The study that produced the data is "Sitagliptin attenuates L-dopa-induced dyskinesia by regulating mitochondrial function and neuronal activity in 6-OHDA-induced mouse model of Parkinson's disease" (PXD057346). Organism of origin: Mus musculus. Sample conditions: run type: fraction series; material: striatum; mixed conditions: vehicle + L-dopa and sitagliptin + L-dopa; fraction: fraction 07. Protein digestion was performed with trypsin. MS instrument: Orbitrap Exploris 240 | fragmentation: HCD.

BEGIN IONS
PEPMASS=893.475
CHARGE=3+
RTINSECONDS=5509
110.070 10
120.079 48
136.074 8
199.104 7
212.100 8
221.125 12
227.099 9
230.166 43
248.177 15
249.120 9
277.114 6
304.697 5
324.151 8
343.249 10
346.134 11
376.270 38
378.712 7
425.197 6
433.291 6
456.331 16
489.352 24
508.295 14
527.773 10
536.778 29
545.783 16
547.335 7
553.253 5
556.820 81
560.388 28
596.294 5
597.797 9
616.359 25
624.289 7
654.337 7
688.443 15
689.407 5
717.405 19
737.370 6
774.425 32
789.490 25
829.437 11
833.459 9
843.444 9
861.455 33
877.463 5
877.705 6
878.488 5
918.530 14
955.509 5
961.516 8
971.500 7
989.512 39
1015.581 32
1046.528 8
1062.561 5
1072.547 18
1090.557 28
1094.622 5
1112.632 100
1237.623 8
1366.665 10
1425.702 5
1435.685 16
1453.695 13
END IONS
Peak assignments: 120.08 imm(F); 199.10 int. PE-CO; 221.13 int. TF-CO; 227.10 int. PE; 230.17 tag ion; 249.12 int. TF; 277.11 int. FE; 324.15 int. PPE; 343.25 b1; 376.27 y1; 425.20 int. PPET; 456.33 b2; 489.35 y2; 508.30 y7^2; 553.25 int. PPETQ; 556.82 y8^2; 560.39 y3; 616.36 b3; 624.29 int. PPETQA; 688.44 y4; 689.41 a4; 717.41 b4; 774.43 b5; 789.49 y5; 833.46 a6; 843.44 b6-H2O; 861.46 b6; 918.53 y6; 961.52 a7; 971.50 b7-H2O; 989.51 b7; 1015.58 y7; 1062.56 a8; 1072.55 b8-H2O; 1090.56 b8; 1094.62 y8-H2O; 1112.63 y8; 1237.62 b9; 1366.67 b10; 1425.70 a11; 1435.69 b11-H2O; 1453.70 b11
Suggested sequence: (+229.16)-LLC(+57.02)TGSQTFESLPPETQALK(+229.16)
Estimated confidence: 99%
PTMs: a TMT 6/10/11-plex tag on the N-terminus, carbamidomethylation on C3 and a TMT 6/10/11-plex tag on K20
Formula: C113[13C]8H198N26[15N]2O37S
Share of listed intensity explained: 81%
Bonds covered: 19 of 19
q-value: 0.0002
Taxon: Mus musculus
Measured neutral mass: 2677.403 Da